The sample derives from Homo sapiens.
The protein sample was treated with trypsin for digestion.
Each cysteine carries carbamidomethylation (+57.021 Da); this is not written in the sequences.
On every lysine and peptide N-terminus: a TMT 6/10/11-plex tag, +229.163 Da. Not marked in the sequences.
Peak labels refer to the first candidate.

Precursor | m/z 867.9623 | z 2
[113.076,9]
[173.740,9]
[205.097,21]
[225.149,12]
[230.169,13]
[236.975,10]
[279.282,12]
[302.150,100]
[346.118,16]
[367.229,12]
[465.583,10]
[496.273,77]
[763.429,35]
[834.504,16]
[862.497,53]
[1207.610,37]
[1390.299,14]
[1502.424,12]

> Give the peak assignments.
  205.097 y1 +W
  302.150 y2 +P
  367.229 b1 +H
  496.273 b2 +E
  763.429 b5 +PIG
  862.497 b6 +V
  1207.610 b9 +CGQ
  834.504 a6
  346.118 int CGQ
  230.169 intact tag

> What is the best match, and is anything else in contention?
{"HEPIGVCGQIIPW": 0.99}

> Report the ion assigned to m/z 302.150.
m/z 302.150 is y2: the last 2 residues (PW), charge 1+.

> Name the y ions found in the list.
y1 and y2.

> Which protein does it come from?
Aldehyde dehydrogenase 1A1 (ALDH1A1, P00352), residues 157 to 169; it is shared, with other genes numbering 1.

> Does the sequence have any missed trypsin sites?
Missed sites: 0.